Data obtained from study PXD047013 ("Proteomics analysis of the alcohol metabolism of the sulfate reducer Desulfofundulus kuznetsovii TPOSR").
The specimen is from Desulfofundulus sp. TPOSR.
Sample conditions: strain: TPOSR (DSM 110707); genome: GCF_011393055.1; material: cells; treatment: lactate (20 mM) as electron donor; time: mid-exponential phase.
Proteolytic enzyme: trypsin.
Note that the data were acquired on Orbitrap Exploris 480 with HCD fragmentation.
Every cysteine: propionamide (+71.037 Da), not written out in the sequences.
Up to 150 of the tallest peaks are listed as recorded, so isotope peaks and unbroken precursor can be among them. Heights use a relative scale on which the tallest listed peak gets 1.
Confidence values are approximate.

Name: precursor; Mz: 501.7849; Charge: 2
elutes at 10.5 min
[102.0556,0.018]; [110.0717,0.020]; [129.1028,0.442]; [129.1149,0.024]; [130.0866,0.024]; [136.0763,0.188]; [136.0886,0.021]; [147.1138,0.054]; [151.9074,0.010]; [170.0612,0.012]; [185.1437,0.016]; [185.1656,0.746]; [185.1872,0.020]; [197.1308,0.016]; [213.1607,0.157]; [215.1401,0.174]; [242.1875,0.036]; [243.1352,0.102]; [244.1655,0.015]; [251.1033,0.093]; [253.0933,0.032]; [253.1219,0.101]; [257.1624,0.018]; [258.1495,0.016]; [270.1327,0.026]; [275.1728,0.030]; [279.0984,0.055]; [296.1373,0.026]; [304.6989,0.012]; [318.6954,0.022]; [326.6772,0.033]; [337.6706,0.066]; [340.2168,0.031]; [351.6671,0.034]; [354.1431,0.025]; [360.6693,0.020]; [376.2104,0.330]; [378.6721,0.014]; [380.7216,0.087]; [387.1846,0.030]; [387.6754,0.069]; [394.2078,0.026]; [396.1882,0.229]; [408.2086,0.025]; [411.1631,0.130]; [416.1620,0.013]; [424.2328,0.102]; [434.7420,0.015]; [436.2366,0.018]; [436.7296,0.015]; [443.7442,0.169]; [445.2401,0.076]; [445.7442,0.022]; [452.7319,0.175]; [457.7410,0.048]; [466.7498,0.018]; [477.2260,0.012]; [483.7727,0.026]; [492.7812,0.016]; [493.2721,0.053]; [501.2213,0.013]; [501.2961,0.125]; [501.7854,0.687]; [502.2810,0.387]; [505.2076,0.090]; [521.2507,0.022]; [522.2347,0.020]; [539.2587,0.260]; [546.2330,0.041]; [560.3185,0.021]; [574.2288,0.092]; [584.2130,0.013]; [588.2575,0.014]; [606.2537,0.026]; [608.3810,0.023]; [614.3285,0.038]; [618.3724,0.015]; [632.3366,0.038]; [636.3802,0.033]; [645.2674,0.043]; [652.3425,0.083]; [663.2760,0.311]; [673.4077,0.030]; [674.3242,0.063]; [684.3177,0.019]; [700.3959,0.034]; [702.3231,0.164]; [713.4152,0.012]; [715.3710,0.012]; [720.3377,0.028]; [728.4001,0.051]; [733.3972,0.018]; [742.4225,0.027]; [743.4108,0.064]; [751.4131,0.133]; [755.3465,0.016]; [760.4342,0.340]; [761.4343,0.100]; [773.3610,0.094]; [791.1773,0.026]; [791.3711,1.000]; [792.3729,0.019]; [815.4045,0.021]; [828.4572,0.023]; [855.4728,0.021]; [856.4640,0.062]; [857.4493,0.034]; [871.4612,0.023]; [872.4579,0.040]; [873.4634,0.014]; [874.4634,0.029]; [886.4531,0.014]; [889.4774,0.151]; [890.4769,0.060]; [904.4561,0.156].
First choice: LESLREQK (confidence 0.99)
Modified residues: none
Calculated monoisotopic mass: 1001.5506 Da
Error: +4.7 ppm
Bonds covered: 6 of 7
Protein: ATP-binding protein (SAMN02745219_01082, A0A1M6E0A6)
Residues whose order the peaks leave open: R5-E6
Identified fragments: 102.0556 immonium E; 129.1028 y1-H2O; 129.1149 immonium R; 130.0866 y1-NH3; 147.1138 y1; 215.1401 a2; 243.1352 b2; 257.1624 y2-H2O; 258.1495 y2-NH3; 275.1728 y2; 380.7216 y6²⁺; 387.1846 y3-NH3; 436.2366 y7-H2O²⁺; 436.7296 y7-NH3²⁺; 445.2401 y7²⁺; 445.7442 y7²⁺ isotope; 492.7812 p-H2O²⁺; 493.2721 p-NH3²⁺; 501.7854 p²⁺; 560.3185 y4; 673.4077 y5; 728.4001 b6; 742.4225 y6-H2O; 743.4108 y6-NH3; 760.4342 y6; 761.4343 y6 isotope; 828.4572 a7; 856.4640 b7; 871.4612 y7-H2O; 872.4579 y7-NH3; 873.4634 y7-NH3 isotope; 889.4774 y7; 890.4769 y7 isotope